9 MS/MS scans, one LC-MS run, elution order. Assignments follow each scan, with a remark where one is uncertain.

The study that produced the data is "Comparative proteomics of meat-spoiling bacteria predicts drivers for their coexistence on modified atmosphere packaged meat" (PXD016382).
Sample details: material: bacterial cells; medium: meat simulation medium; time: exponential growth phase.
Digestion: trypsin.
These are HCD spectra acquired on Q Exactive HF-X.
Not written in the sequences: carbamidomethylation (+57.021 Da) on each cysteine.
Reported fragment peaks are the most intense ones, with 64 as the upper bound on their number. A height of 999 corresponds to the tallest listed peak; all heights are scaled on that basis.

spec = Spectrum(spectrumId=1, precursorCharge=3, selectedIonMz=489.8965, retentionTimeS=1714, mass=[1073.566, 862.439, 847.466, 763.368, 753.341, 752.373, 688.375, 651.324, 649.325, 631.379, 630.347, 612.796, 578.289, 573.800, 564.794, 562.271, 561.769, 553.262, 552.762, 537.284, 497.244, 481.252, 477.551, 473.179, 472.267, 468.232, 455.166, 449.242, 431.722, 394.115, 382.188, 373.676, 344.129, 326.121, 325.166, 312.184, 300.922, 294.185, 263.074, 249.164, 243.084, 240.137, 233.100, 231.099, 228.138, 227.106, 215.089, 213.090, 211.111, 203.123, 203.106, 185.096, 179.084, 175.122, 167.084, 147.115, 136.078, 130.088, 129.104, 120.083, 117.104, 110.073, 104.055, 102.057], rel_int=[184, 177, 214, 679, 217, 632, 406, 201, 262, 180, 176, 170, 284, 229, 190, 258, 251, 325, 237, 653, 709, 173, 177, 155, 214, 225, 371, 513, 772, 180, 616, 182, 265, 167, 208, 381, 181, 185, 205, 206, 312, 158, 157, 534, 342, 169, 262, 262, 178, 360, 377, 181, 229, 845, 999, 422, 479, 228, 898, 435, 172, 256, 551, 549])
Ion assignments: [(102.057, "immonium E"), (104.055, "immonium M"), (129.104, "y1-H2O"), (130.088, "y1-NH3"), (147.115, "y1"), (263.074, "b2"), (394.115, "b3"), (468.232, "parent-CH4SO^3+"), (537.284, "y9^2+"), (631.379, "y5"), (651.324, "y11-H2O^2+"), (847.466, "y7"), (1073.566, "y9")]
Leading candidate: M(+15.99)DMPESEENLKK via the M+1 peak
Assignment confidence: tentative
Lower-ranked matches: MDM(+15.99)PESEENLKK via the M+1 peak (speculative)
Positional isomers that this scan does not fully resolve.

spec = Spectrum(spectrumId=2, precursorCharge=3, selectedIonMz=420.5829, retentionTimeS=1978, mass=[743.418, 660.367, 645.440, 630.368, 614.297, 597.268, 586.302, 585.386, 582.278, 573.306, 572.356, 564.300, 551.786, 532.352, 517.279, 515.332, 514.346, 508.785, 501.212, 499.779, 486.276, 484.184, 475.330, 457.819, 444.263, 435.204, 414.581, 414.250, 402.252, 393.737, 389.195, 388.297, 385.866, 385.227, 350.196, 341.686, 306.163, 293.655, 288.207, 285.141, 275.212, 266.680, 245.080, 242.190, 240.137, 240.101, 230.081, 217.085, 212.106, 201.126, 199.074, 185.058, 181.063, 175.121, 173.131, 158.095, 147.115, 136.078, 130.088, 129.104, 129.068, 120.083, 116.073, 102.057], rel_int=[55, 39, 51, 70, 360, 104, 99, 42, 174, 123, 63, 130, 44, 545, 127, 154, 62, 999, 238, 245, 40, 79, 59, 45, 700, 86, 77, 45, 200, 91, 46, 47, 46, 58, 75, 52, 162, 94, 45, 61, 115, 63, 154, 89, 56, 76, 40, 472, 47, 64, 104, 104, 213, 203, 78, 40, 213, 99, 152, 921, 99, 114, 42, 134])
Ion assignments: [(129.104, "y1-H2O"), (130.088, "y1-NH3"), (147.115, "y1"), (230.081, "b2"), (266.680, "y5^2+"), (275.212, "y2"), (385.227, "internal DRL"), (388.297, "y3"), (457.819, "y8^2+"), (475.330, "y4"), (484.184, "b4-NH3"), (501.212, "b4"), (514.346, "y5-H2O"), (515.332, "y9^2+"), (532.352, "y5"), (572.356, "y10^2+"), (586.302, "a5"), (597.268, "b5-NH3"), (614.297, "b5"), (645.440, "y6")]
Leading candidate: DNDRLIGSLKK via the M+1 peak
Assignment confidence: firm
PTMs: none
Chemical formula: C53H95N17O18
Cleavages seen: 10 of 10

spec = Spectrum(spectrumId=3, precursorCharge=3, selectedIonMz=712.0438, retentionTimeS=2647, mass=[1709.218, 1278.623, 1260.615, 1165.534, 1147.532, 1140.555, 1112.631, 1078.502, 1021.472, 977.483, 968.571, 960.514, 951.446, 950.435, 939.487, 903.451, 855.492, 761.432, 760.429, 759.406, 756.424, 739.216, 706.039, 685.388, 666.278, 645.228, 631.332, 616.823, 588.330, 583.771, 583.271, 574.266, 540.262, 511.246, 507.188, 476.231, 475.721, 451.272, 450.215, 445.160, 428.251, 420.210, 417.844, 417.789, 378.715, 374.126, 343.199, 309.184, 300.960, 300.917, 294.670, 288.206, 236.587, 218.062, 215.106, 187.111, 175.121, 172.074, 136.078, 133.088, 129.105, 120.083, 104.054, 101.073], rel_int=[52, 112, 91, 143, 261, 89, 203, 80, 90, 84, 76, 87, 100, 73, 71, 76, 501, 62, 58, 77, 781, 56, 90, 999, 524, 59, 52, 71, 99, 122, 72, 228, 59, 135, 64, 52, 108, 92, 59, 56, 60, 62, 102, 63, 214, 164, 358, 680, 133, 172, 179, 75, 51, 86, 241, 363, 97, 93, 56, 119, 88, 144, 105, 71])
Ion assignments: [(101.073, "immonium Q"), (136.078, "immonium Y"), (175.121, "y1"), (187.111, "a2"), (215.106, "b2"), (288.206, "y2"), (294.670, "y4^2+"), (343.199, "y5^2+"), (378.715, "y6^2+"), (428.251, "y7^2+"), (451.272, "y3"), (475.721, "b9^2+"), (511.246, "b10^2+"), (574.266, "b12-H2O^2+"), (583.271, "b12^2+"), (583.771, "b12^2+ M+1"), (588.330, "y4"), (685.388, "y5"), (706.039, "parent-NH3^3+"), (756.424, "y6"), (855.492, "y7"), (950.435, "b9"), (951.446, "b9 M+1"), (968.571, "y8"), (1021.472, "b10"), (1078.502, "b11"), (1112.631, "y10"), (1147.532, "b12-H2O"), (1165.534, "b12"), (1260.615, "b13-H2O"), (1278.623, "b13")]
Leading candidate: DVLGDHANQAGSLVAPHYLR via the M+1 peak
Assignment confidence: firm
PTMs: none
Chemical formula: C93H145N29O29
Cleavages seen: 12 of 19

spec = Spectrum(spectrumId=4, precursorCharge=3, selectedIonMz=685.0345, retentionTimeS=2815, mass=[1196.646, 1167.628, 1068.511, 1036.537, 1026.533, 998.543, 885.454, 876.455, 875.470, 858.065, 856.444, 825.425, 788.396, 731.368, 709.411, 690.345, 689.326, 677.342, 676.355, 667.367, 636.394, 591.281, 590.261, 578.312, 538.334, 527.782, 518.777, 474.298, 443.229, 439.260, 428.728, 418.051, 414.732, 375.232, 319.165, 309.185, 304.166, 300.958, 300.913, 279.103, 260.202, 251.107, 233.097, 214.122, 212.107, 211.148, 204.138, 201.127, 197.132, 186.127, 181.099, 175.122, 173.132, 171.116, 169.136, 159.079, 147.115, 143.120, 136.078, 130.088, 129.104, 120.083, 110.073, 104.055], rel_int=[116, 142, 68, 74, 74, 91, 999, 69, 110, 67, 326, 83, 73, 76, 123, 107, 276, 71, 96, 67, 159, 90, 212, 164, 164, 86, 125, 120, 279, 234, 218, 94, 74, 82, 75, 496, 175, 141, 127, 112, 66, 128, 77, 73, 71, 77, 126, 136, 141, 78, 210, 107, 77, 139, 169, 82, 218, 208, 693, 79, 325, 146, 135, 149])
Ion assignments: [(104.055, "immonium M"), (143.120, "a2"), (171.116, "b2"), (175.122, "y1"), (304.166, "y2"), (428.728, "b8^2+"), (443.229, "y8^2+"), (518.777, "b10-H2O^2+"), (527.782, "b10^2+"), (578.312, "b6-H2O"), (590.261, "y5"), (689.326, "y6"), (709.411, "b7"), (788.396, "y7"), (856.444, "b8"), (875.470, "y16-NH3^2+"), (885.454, "y8"), (998.543, "y9"), (1036.537, "b10-H2O"), (1167.628, "b11"), (1196.646, "y11")]
Leading candidate: GIDRPGLM(+15.99)PTLPVVGNDER via the M+1 peak
Assignment confidence: firm
PTMs: oxidation on M8
Chemical formula: C87H146N26O29S
Cleavages seen: 10 of 18

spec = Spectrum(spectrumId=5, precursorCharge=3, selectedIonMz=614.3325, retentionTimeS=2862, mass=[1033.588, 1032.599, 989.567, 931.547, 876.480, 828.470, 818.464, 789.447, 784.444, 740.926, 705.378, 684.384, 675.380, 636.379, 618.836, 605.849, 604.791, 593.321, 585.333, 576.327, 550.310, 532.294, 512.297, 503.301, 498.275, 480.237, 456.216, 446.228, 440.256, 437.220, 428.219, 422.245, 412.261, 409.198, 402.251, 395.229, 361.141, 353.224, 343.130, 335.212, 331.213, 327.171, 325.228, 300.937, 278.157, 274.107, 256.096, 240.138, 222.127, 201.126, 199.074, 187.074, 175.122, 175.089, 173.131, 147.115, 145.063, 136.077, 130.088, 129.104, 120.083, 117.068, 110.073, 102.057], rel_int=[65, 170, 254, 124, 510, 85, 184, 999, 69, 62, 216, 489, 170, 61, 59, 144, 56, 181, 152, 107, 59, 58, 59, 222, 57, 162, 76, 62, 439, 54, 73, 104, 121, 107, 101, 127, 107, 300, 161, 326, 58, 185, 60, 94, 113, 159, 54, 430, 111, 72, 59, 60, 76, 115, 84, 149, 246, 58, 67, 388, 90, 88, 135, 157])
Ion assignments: [(102.057, "immonium E"), (110.073, "immonium H"), (117.068, "a2"), (145.063, "b2"), (175.122, "y1"), (256.096, "b3-H2O"), (274.107, "b3"), (331.213, "y3"), (343.130, "b4-H2O"), (361.141, "b4"), (402.251, "y4"), (437.220, "internal PTHT"), (456.216, "b5-H2O"), (503.301, "y5"), (550.310, "internal PTHTL"), (576.327, "y10-H2O^2+"), (585.333, "y10^2+"), (675.380, "y12-H2O^2+"), (684.384, "y12^2+"), (705.378, "y6"), (740.926, "y13^2+"), (784.444, "y14^2+"), (818.464, "y7"), (931.547, "y8"), (1032.599, "y9")]
Leading candidate: SGESIPTHTLIW(+15.99)TAGVR
Assignment confidence: good
PTMs: oxidation on W12
Chemical formula: C81H129N23O26
Cleavages seen: 13 of 16

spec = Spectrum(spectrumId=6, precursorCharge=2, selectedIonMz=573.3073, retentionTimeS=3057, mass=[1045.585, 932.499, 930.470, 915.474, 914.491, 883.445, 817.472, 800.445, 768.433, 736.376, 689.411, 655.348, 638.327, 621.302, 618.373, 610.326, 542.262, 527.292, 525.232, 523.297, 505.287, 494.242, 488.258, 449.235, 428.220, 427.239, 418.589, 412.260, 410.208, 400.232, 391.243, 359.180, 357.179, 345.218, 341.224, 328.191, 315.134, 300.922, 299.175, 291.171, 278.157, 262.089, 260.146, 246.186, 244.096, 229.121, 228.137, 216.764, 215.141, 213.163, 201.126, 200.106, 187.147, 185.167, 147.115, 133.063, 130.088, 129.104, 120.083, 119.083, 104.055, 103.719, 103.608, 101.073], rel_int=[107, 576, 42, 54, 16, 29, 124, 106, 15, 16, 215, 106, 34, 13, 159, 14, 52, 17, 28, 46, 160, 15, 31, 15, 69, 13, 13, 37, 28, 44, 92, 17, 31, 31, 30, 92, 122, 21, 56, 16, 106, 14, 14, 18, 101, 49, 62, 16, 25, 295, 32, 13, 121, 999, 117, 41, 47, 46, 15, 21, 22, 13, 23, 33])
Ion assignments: no ion series assigned
Leading candidate: no reliable match

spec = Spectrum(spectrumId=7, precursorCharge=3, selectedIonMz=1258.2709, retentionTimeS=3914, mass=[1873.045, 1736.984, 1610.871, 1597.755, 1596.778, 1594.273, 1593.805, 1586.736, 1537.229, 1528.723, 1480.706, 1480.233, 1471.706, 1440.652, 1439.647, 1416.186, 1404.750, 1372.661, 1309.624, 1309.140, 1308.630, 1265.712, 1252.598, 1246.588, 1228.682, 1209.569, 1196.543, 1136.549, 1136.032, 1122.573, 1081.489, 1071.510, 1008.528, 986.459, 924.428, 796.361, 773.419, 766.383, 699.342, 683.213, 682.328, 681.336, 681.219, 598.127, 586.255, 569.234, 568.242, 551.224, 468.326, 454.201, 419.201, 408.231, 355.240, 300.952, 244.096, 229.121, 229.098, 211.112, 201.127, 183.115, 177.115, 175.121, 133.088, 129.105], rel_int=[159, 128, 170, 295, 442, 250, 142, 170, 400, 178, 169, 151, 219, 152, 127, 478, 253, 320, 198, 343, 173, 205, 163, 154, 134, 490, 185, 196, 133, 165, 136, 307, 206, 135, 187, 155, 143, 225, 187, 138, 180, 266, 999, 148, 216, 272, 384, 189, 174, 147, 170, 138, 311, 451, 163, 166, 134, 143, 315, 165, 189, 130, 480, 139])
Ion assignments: [(129.105, "y1-H2O"), (201.127, "a2"), (211.112, "b2-H2O"), (229.121, "b2"), (408.231, "y3"), (454.201, "b4-H2O"), (568.242, "b5-H2O"), (569.234, "b5-NH3"), (586.255, "b5"), (681.336, "b6-H2O"), (699.342, "b6"), (766.383, "y6"), (796.361, "b7-NH3"), (924.428, "b8-NH3"), (986.459, "y17^2+"), (1071.510, "y19^2+"), (1081.489, "y9"), (1136.032, "y20^2+"), (1196.543, "y10"), (1209.569, "y21^2+"), (1308.630, "y23^2+"), (1309.140, "y23^2+ M+1"), (1372.661, "y25^2+"), (1416.186, "y26^2+"), (1439.647, "y13"), (1440.652, "y13 M+1"), (1471.706, "y27-NH3^2+"), (1480.233, "y27^2+"), (1528.723, "y28-NH3^2+"), (1537.229, "y28^2+"), (1586.736, "y14")]
Leading candidate: EVENNLNQSGAVVFEGIFTHFATADEADETQFNK via the M+1 peak
Assignment confidence: good
PTMs: none
Chemical formula: C165H243N43O59
Cleavages seen: 17 of 33

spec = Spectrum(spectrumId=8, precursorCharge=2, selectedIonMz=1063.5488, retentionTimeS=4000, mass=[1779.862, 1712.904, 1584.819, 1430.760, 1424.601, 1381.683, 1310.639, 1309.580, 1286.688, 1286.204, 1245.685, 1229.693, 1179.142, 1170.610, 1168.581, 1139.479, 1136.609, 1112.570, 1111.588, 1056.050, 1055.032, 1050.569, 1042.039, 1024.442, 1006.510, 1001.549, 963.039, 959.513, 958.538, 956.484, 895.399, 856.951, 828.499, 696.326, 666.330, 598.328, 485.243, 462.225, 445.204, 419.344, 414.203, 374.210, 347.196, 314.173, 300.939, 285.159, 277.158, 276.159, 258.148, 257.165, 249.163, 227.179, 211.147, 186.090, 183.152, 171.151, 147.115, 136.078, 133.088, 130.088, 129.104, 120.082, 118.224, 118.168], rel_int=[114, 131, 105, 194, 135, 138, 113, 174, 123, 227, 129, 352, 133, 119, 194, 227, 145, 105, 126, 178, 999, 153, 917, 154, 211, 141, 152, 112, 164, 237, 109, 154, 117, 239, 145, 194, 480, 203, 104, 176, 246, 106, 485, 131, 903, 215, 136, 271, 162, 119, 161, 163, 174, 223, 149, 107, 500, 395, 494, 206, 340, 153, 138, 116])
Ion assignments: [(120.082, "immonium F"), (129.104, "y1-H2O"), (130.088, "y1-NH3"), (147.115, "y1"), (186.090, "b2"), (257.165, "a3"), (258.148, "y2-H2O"), (276.159, "y2"), (285.159, "b3"), (314.173, "internal EAL"), (347.196, "y3"), (414.203, "b4"), (462.225, "y4"), (485.243, "b5"), (598.328, "b6"), (696.326, "y6"), (856.951, "y15^2+"), (956.484, "y8"), (1055.032, "parent-NH3^2+"), (1170.610, "b11"), (1381.683, "y12"), (1430.760, "b13")]
Leading candidate: (+43.01)-AAVEALFGRPDFISFDAEK
Assignment confidence: good
PTMs: carbamylation on the N-terminus
Chemical formula: C97H144N24O30
Cleavages seen: 12 of 18

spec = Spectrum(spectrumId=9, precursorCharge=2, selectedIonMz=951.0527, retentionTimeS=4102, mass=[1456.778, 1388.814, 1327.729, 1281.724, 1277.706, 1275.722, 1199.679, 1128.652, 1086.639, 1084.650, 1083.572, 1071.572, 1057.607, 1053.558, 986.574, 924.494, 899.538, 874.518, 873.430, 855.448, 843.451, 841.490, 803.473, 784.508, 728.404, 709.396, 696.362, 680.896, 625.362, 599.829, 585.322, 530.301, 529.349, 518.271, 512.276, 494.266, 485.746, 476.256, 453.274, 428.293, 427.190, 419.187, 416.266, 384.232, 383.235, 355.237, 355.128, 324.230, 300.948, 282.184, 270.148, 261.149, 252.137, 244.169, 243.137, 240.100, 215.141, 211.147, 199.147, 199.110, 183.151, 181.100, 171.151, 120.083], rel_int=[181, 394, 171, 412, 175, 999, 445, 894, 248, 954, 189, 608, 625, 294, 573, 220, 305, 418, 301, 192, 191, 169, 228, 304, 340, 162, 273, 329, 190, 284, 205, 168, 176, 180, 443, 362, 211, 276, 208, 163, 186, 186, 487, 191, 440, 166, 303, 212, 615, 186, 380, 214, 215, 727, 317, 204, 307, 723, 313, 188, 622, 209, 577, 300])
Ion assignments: [(120.083, "immonium F"), (215.141, "a2"), (243.137, "b2"), (252.137, "internal PTA-H2O"), (270.148, "internal PTA"), (355.237, "internal LAIG"), (383.235, "internal LPTA"), (416.266, "y4"), (494.266, "b5-H2O"), (512.276, "b5"), (529.349, "y5"), (530.301, "internal PTALF"), (625.362, "b6"), (784.508, "y8"), (899.538, "y9"), (986.574, "y10"), (1057.607, "y11"), (1128.652, "y12"), (1275.722, "y13"), (1388.814, "y14")]
Leading candidate: ELPTALFAASDALAIGALR via the M+1 peak
Assignment confidence: good
PTMs: none
Chemical formula: C86H142N22O26
Cleavages seen: 10 of 18